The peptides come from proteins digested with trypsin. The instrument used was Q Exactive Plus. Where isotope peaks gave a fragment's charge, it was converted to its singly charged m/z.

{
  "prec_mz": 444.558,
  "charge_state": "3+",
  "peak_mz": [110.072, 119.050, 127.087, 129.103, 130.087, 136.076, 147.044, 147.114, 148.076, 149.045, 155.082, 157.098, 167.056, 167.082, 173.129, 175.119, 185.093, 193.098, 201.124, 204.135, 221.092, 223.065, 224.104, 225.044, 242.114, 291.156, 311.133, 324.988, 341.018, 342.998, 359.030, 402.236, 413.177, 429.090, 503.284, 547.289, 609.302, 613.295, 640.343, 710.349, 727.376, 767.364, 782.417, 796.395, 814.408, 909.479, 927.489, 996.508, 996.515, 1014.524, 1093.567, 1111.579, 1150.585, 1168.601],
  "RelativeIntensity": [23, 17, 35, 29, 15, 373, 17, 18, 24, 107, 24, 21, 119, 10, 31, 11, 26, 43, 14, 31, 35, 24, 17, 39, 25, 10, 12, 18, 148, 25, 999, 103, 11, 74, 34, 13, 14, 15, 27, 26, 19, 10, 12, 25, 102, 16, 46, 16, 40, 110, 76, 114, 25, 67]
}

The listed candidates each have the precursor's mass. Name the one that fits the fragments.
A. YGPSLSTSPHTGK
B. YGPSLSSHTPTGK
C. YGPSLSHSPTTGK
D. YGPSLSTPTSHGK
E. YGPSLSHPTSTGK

Answer: B, YGPSLSSHTPTGK. b and y ions matched: 9 for A, 12 for B, 10 for C, 9 for D and 9 for E.

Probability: 99%
Annotated peaks: 136.076 = Imm-Y, 1111.579 = y11, 1014.524 = y10, 402.236 = y4, 814.408 = y8, 1093.567 = y11-H2O, 1168.601 = y12, 927.489 = y9, 193.098 = a2, 221.092 = b2, 127.087 = GP-CO internal, 503.284 = y5, 173.129 = SL-CO internal, 204.135 = y2, 129.103 = y1-H2O, 640.343 = y6, 185.093 = PS internal, 710.349 = y7-NH3, 242.114 = GPS internal, 1150.585 = y12-H2O, 796.395 = y8-H2O, 155.082 = GP internal, 110.072 = Imm-H, 157.098 = PS-CO internal, 727.376 = y7, 147.114 = y1, 224.104 = GPS-H2O internal, 909.479 = y9-H2O, 996.508 = y10-H2O, 130.087 = y1-NH3, 609.302 = PSLSSH internal, 201.124 = SL internal, 547.289 = y11-H2O^2, 413.177 = SSHT internal, 167.082 = PS-H2O internal